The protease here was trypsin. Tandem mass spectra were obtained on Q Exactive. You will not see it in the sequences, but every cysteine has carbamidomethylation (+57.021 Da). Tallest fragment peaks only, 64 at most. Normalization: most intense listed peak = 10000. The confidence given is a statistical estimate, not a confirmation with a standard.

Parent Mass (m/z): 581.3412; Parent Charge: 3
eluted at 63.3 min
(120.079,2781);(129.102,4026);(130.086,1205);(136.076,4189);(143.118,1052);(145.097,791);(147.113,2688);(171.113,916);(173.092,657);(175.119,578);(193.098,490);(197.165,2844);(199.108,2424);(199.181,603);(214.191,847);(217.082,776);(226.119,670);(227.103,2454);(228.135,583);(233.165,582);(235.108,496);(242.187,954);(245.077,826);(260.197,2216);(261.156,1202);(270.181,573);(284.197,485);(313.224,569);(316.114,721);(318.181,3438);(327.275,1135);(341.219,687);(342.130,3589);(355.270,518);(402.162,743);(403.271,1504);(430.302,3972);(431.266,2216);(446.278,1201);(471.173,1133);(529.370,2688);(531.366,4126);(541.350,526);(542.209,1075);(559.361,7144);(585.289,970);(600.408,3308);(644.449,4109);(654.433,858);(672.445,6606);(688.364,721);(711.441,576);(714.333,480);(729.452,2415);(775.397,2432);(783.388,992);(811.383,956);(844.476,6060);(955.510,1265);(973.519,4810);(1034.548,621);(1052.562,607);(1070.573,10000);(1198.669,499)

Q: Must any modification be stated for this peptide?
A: No modifications to list.

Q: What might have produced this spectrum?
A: KIFGILPEDEAVGLIK (99%)

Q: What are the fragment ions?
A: y10 = 1070.573, b5 = 559.361, b6 = 672.445, y8 = 844.476, y9 = 973.519, a5 = 531.366, a6 = 644.449, y1-H2O = 129.102, y4 = 430.302, int(PED) = 342.130, int(IFG) = 318.181, y6 = 600.408, Imm-F = 120.079, y1 = 147.113, y5 = 529.370, int(PE) = 227.103, int(PE-CO) = 199.108, y7 = 729.452, y2 = 260.197, int(IFGI) = 431.266, y9-H2O = 955.510, y1-NH3 = 130.086, b4 = 446.278, int(PEDE) = 471.173, int(PEDEA) = 542.209, int(GI-CO) = 143.118, b2 = 242.187, int(GI) = 171.113, b6-H2O = 654.433, a2 = 214.191, int(ED) = 245.077, int(ED-CO) = 217.082, int(DEA) = 316.114, int(AVGL) = 341.219, y10-H2O = 1052.562, int(AVG) = 228.135, y7-H2O = 711.441, int(VGL) = 270.181, b5-H2O = 541.350, y3-H2O = 355.270, int(GIL) = 284.197

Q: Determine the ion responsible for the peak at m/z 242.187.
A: Ion: b2. m/z: 242.187. Corresponds to the first 2 residues (KI), charge 1+.

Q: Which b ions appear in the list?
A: b2, b4, b5 and b6.

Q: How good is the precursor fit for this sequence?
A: The deviation from the calculated m/z of 581.3415 is -0.5 ppm.